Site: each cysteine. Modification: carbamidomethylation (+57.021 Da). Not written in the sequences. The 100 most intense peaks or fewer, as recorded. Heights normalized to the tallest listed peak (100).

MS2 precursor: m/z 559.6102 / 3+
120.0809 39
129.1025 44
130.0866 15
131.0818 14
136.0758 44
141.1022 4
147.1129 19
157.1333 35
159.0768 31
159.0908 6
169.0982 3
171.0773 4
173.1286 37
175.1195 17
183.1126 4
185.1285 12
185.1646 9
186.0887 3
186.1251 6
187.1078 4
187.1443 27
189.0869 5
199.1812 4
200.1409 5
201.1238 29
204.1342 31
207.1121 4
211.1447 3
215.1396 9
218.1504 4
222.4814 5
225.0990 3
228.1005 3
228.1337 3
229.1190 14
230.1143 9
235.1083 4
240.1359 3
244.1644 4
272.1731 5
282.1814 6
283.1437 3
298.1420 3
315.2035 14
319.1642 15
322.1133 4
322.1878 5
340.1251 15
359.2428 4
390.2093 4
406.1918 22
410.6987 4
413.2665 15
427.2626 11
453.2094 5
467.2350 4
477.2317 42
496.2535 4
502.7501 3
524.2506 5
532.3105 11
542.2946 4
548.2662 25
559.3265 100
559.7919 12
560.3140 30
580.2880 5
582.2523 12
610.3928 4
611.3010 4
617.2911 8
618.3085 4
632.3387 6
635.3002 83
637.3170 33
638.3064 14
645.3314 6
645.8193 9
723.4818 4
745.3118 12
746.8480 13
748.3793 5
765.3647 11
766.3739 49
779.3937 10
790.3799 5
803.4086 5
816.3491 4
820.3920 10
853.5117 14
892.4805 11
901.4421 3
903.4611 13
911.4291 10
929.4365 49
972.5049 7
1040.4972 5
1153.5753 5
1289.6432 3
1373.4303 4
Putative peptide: AIDSHLEYISAASDGK (near certain)
Modified residues: none
Elemental formula: C72H113N19O27
Monoisotopic mass: 1675.8053 Da
Mass error: +2.0 ppm
Intensity explained: 54%
Protein match: Carnitine O-acetyltransferase, mitochondrial (SMACR_01845, A0A8S9A5W8)
Residues: 519-534
Identified fragments:
635.30	y7+
766.37	b7+
929.44	b8+
136.08	imm. Y
129.10	y1-H2O+
477.23	y5+
173.13	internal-IS-CO
157.13	a2+
159.08	internal-SA
204.13	y2+
201.12	internal-IS
548.27	y6+
406.19	y4+
147.11	y1+
319.16	y3+
130.09	y1-NH3+
340.13	internal-DSH
131.08	internal-SA-CO
229.12	internal-ID
746.85	y14++
185.13	b2+
230.11	y5-H2O++
645.82	y12++
617.29	y7-H2O+
186.13	y2-H2O+
1153.58	y11+
1040.50	y10+
453.21	internal-IDSH
748.38	y8+
524.25	b5+
187.11	y2-NH3+
496.25	a5+
322.11	internal-DSH-H2O
183.11	internal-IS-H2O
901.44	a8+
225.10	internal-SH

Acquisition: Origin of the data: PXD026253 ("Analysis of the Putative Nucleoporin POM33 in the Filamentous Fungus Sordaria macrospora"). Material from Sordaria macrospora was analysed. The sample: material: mycelium; medium: biomalt maize medium (BMM), liquid; time: 3 days growth; extract: anti-TagRFP-T pulldown, in-gel tryptic digest. Peptides were generated by digestion with trypsin. The instrument in this experiment was Q Exactive HF. Peaks come from MaxQuant's processed lists, in which most multiply charged fragments are given as 1+.